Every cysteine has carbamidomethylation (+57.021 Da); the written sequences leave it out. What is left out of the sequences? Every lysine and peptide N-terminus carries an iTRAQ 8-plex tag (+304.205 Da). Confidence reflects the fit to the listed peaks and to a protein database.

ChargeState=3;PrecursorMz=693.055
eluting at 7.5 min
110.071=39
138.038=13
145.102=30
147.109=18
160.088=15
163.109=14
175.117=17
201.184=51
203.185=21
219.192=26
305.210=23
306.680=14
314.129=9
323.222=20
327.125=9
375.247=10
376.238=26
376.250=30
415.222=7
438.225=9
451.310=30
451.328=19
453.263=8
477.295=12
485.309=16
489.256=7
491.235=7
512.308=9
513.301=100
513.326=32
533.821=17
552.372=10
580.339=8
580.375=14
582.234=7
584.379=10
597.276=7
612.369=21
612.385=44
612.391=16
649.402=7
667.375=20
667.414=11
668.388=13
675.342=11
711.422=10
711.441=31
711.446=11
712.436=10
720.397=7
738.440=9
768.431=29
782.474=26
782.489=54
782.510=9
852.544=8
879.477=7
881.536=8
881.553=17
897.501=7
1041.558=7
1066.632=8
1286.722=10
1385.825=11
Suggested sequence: AHVVAVANNETSEK
Confidence: 99%
Chemical formula: C75[13C]14H149N25[15N]2O29
Calculated monoisotopic mass: 2076.1425 Da
Matched intensity: 36%
Bond coverage: 10 of 13
Neutral mass: 2076.143 Da
Order taken from the database: A7-N8, T11-E13
Peak annotations:
110.071  imm H
376.250  b1+
451.310  y1+
485.309  a2+
513.301  b2+
533.821  b8++
584.379  a3+
612.369  b3+
675.342  y10-NH3++
711.446  b4+
768.431  y4+
782.489  b5+
879.477  y5-H2O+
881.553  b6+
897.501  y5+
1066.632  b8+

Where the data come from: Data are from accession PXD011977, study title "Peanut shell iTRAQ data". The sample was prepared from Arachis hypogaea. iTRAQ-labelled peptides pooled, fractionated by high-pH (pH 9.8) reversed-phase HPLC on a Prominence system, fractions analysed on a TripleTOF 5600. Conditions of this sample: run type: fraction series; material: shell; extract: high-pH reversed-phase peptide fraction; itraq channels: mixed treatment conditions. Digestion was done with trypsin. Acquisition was done on TripleTOF 5600.